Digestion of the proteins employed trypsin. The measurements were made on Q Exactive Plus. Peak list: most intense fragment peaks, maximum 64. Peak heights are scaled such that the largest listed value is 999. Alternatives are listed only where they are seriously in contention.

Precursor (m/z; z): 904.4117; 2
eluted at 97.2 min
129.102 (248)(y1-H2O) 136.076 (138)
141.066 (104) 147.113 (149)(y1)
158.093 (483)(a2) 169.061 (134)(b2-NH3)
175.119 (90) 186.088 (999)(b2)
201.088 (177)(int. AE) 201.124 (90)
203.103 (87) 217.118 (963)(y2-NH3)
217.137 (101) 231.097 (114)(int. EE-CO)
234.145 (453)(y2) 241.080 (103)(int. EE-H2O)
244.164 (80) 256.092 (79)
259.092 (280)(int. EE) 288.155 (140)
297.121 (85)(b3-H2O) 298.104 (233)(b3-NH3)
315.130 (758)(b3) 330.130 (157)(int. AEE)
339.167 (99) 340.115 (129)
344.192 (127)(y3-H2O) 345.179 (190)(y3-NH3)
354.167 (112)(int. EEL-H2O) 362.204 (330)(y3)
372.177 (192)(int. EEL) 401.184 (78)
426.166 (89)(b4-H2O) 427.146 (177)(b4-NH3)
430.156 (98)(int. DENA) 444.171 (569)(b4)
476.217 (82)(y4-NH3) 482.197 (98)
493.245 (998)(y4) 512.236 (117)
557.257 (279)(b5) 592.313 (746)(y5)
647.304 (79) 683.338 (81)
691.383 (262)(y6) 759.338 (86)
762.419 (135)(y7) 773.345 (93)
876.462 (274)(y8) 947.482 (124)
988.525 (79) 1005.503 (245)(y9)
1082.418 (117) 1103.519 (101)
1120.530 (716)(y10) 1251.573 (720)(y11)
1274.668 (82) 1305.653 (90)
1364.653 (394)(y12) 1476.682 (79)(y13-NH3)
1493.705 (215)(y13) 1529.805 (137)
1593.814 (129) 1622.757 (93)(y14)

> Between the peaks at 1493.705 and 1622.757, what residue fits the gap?
Between the peaks lies a gap of 129.052, matching glutamate (E), for which the residue mass is 129.043.

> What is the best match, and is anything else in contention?
NAEELMDENAVVMQSK, probability 0.99